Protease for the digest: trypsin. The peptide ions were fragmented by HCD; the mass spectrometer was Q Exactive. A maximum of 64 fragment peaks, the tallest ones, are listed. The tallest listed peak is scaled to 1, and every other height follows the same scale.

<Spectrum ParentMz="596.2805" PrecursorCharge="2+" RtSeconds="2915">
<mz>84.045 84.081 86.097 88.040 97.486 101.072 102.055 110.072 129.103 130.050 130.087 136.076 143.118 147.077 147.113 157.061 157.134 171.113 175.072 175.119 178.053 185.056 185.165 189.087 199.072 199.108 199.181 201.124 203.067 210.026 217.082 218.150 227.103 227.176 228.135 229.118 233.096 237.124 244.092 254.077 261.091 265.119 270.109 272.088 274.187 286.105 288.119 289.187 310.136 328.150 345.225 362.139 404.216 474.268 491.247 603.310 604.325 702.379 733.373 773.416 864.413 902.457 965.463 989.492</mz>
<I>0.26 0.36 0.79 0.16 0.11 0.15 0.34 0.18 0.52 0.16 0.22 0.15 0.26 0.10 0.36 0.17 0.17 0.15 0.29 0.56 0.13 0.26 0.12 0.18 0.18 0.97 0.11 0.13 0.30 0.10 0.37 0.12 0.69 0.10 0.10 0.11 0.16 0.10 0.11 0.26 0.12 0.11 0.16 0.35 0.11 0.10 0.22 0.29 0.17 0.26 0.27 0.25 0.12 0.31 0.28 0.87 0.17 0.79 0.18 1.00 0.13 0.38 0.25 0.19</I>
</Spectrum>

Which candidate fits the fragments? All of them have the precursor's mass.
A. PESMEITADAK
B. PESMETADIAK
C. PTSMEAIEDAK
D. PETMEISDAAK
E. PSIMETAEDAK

PETMEISDAAK, listed as D.

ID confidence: good
Labelled peaks:
- 84.045: imm(E-18)
- 84.081: imm(K-17)
- 86.097: imm(L/I)
- 88.040: imm(D)
- 102.055: imm(E)
- 129.103: y_1-18
- 130.087: y_1-17
- 147.113: y_1
- 199.108: a_2
- 201.124: y_2-17
- 218.150: y_2
- 227.103: b_2
- 237.124: y_5-18^2+
- 289.187: y_3
- 310.136: b_3-18
- 328.150: b_3
- 362.139: int. ETM
- 404.216: y_4
- 491.247: y_5
- 604.325: y_6
- 733.373: y_7
- 864.413: y_8
- 965.463: y_9